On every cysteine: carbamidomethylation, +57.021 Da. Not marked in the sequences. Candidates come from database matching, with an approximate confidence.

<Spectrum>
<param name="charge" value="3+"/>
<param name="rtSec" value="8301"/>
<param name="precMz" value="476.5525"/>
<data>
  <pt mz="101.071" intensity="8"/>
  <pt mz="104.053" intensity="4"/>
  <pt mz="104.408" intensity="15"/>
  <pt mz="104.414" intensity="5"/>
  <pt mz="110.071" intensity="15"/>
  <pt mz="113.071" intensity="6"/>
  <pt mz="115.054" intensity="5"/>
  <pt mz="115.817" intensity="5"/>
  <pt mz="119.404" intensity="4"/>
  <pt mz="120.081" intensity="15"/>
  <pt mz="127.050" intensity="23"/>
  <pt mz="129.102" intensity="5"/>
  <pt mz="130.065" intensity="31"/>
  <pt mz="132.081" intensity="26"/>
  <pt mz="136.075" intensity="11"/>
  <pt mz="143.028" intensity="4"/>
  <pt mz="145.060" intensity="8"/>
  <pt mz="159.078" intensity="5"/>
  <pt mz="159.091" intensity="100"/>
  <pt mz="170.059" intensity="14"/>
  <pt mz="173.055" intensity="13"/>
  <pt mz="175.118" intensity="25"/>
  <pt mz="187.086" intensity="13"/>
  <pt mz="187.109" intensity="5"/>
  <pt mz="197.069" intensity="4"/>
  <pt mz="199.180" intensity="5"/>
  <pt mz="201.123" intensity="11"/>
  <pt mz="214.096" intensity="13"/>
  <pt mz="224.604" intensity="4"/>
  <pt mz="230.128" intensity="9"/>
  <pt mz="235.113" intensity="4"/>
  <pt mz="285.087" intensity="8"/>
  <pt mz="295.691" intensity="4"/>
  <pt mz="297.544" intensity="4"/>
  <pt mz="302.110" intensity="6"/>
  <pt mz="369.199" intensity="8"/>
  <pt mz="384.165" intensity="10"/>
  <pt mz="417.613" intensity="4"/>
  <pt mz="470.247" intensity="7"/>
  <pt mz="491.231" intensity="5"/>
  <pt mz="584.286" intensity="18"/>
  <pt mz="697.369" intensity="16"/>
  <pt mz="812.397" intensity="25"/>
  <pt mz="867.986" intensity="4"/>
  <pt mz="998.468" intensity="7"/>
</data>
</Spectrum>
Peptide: GDAWWDLNTGHR, secure
Modifications: none | Theoretical neutral mass: 1426.6378 Da | Explained intensity: 47% | Source protein: Glycoside hydrolase, family 31 (L490_3987, A0ABR4RAW1) | Position in protein: 556-567 | Taxon: Bordetella bronchiseptica | Observed mass: 1426.636 Da | Residues the ladder does not order: G1-D2, A3-W4, G10-H11
Fragment ions: 175.12 (y1), 369.20 (y3), 470.25 (y4), 584.29 (y5), 697.37 (y6), 812.40 (y7), 998.47 (y8), 173.06 (b2), 491.23 (y8-17^2), 145.06 (a2), 302.11 (int. WD), 110.07 (imm. H), 159.09 (imm. W)

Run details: The biological material was derived from Bordetella bronchiseptica. Sample conditions: material: cells; medium: Stainer-Scholte medium. enzyme=trypsin. The instrument in this experiment was Q Exactive.